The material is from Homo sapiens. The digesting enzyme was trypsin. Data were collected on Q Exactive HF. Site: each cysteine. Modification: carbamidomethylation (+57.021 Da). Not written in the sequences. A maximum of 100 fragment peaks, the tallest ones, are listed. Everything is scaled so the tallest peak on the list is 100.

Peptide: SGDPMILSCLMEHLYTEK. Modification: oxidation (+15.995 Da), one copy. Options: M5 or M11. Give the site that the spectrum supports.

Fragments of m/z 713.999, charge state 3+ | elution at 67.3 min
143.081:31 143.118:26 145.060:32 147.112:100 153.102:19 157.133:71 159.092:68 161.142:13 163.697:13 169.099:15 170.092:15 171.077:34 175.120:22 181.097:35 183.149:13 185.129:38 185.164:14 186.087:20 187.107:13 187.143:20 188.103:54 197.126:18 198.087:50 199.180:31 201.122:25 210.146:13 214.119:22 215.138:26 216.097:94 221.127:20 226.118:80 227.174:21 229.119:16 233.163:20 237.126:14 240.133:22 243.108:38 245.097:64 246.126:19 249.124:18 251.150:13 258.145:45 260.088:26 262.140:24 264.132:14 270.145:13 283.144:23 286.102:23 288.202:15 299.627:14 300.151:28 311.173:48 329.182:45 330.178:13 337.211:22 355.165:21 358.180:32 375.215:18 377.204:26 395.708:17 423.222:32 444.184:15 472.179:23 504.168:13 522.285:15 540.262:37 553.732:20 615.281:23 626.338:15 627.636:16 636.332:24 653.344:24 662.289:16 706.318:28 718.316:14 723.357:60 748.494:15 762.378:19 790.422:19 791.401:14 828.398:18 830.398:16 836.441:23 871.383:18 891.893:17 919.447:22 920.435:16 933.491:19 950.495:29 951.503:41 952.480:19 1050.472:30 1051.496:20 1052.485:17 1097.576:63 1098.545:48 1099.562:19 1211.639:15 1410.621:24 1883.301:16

The site that agrees with y12++ at 762.378, y8+ at 1050.472 and y11+ at 1410.621 is M5 and not M11. Site: M5. Peptide: SGDPM[Oxidation]ILSCLMEHLYTEK.

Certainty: 0.98
Peak labels: [(147.11, "y1+ +K"), (377.20, "y3+ +TE"), (540.26, "y4+ +Y"), (653.34, "y5+ +L"), (790.42, "y6+ +H"), (395.71, "y6++"), (919.45, "y7+ +E"), (1050.47, "y8+ +M"), (1410.62, "y11+ +SCL"), (762.38, "y12++ +L"), (627.64, "y15+++ +PM[Oxidation]I"), (145.06, "b2+ +SG"), (260.09, "b3+ +D"), (504.17, "b5+ +PM[Oxidation]"), (258.15, "y2-H2O+"), (636.33, "y5-NH3+")]